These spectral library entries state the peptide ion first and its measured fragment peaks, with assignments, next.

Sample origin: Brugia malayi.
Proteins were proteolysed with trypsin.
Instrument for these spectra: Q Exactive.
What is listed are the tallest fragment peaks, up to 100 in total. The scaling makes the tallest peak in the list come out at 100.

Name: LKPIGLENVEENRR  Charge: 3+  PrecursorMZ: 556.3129
101.107 ... 1 = K immonium
102.055 ... 3 = E immonium
104.053 ... 2
110.071 ... 6
111.092 ... 1
112.087 ... 3 = R-NH3 immonium
116.071 ... 1
120.081 ... 2
129.102 ... 100
136.075 ... 2
143.117 ... 6 = int. IG-CO
158.092 ... 2 = y1-NH3+
171.112 ... 4 = int. IG
175.118 ... 11 = y1+
183.149 ... 21 = int. PI-CO
186.123 ... 2
197.164 ... 2
211.143 ... 5 = int. PI
225.159 ... 2 = b2-NH3+
226.081 ... 2 = int. EN-H2O
242.185 ... 8 = b2+
244.092 ... 2 = int. EN
268.165 ... 6 = int. PIG
289.161 ... 1
300.154 ... 1 = int. GLE
353.254 ... 1
428.233 ... 2 = y3-NH3+
445.262 ... 1 = y3+
458.731 ... 2 = y7++
475.918 ... 12 = y12+++
510.290 ... 1 = int. PIGLE
518.617 ... 2 = y13+++
518.951 ... 2 = y13+++ iso1
574.304 ... 1 = y4+
579.794 ... 1 = y9++
608.306 ... 15 = y10++
664.847 ... 8 = y11++
665.348 ... 8 = y11++ iso1
669.838 ... 1
686.318 ... 2 = y5-NH3+
704.369 ... 2 = y12-H2O++
704.864 ... 4 = y12-NH3++
713.373 ... 78 = y12++
873.478 ... 1
899.429 ... 2 = y7-NH3+
1028.475 ... 1 = y8-NH3+
1059.498 ... 2
Match confidence: 99%

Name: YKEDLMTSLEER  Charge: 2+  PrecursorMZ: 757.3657
101.071 ... 3
102.055 ... 7 = E immonium
103.055 ... 3
104.053 ... 8 = M immonium
110.071 ... 19
112.087 ... 3 = R-NH3 immonium
115.087 ... 3
116.071 ... 5
120.081 ... 20
125.071 ... 3
127.087 ... 3
129.102 ... 100
130.065 ... 6
130.086 ... 11
136.076 ... 19 = Y immonium
147.113 ... 11
155.081 ... 3
156.076 ... 3
157.762 ... 3
158.092 ... 6 = y1-NH3+
159.092 ... 10
171.076 ... 4
171.113 ... 3
172.955 ... 12
173.128 ... 44
174.952 ... 8
175.118 ... 26 = y1+
184.072 ... 3
185.056 ... 3
187.071 ... 3
187.107 ... 3
189.086 ... 3
199.071 ... 3
201.123 ... 20
203.103 ... 3
212.103 ... 3
226.118 ... 3
227.175 ... 4
229.117 ... 4
240.134 ... 8
246.181 ... 6
247.144 ... 6
251.149 ... 4
253.092 ... 5
268.166 ... 5
269.124 ... 4
275.139 ... 4 = b2-NH3+
286.139 ... 4
288.134 ... 4
292.164 ... 11 = b2+
304.161 ... 14 = y2+
304.176 ... 3
317.109 ... 8
317.217 ... 5
320.128 ... 3 = int. MTS
358.160 ... 6 = int. EDL
364.124 ... 4
371.906 ... 3
373.172 ... 3 = int. KED
382.133 ... 3
421.208 ... 7 = b3+
503.256 ... 3
517.225 ... 3
536.232 ... 6 = b4+
546.290 ... 3 = y4+
566.254 ... 4
567.357 ... 4
592.825 ... 3
613.793 ... 3
618.283 ... 6
633.318 ... 7 = y5+
649.310 ... 5
653.225 ... 3
657.310 ... 12
675.832 ... 10 = y11++
701.732 ... 3
734.368 ... 12 = y6+
741.558 ... 3
746.036 ... 5
748.358 ... 10 = p-H2O++
777.371 ... 4
780.356 ... 3 = b6+
809.531 ... 3
811.429 ... 4
821.365 ... 5
865.408 ... 20 = y7+
873.666 ... 3
908.410 ... 7
917.798 ... 3
967.595 ... 8
978.491 ... 15 = y8+
997.510 ... 4
1093.518 ... 21 = y9+
1170.591 ... 3
1204.546 ... 3 = y10-H2O+
1222.560 ... 35 = y10+
1268.554 ... 4
1288.516 ... 3
1313.603 ... 9
1500.110 ... 3
Match confidence: 99%